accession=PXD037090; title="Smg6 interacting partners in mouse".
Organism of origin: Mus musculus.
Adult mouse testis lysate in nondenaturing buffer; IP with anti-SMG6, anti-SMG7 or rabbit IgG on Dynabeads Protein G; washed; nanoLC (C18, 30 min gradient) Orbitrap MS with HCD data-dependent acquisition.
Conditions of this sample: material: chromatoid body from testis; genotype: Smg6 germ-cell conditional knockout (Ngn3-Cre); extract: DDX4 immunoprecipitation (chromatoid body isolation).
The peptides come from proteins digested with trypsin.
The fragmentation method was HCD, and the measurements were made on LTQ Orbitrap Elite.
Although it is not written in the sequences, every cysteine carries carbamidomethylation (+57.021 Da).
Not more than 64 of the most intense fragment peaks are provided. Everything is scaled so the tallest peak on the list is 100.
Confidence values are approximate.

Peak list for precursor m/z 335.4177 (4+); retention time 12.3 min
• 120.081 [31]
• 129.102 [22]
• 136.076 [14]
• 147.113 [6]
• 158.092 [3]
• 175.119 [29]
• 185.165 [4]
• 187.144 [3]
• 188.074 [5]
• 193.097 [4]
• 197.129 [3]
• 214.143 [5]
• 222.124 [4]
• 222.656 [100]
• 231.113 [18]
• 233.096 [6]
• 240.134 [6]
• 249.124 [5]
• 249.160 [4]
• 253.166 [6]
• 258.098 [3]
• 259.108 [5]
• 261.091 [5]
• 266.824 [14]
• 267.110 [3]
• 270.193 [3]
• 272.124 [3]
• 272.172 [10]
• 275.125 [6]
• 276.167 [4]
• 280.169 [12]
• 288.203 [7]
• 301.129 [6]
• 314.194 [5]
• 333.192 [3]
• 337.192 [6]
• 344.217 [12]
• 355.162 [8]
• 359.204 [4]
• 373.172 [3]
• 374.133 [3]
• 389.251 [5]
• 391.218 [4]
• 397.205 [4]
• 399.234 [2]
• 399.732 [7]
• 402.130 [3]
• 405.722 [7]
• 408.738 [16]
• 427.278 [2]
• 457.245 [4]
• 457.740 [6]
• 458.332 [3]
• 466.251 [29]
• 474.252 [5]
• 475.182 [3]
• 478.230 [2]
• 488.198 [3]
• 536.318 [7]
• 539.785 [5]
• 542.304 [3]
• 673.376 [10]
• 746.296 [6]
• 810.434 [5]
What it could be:
1. MEFDEKDLRR, probability 99%
Precursor mass error: +1.4 ppm; Intensity explained: 55%; Bond coverage: 7 of 9; Residues whose order the peaks leave open: M1-E2, L8-R9
Fragment matches: y1 at 175.119; y3 2+ at 222.656; y4 2+ at 280.169; y5 2+ at 344.217; y6 2+ at 408.738; y7 2+ at 466.251; y8 2+ at 539.785; b2 at 261.091; y1-NH3 at 158.092; y2-NH3 at 314.194; y3-NH3 at 427.278; y3-NH3 2+ at 214.143; y4-NH3 at 542.304; y6-H2O 2+ at 399.732; y7-H2O 2+ at 457.245; y7-NH3 2+ at 457.740; a2 at 233.096; int. LR at 270.193; int. DEK-H2O at 355.162; int. DEK at 373.172; int. DEKD at 488.198; immonium F at 120.081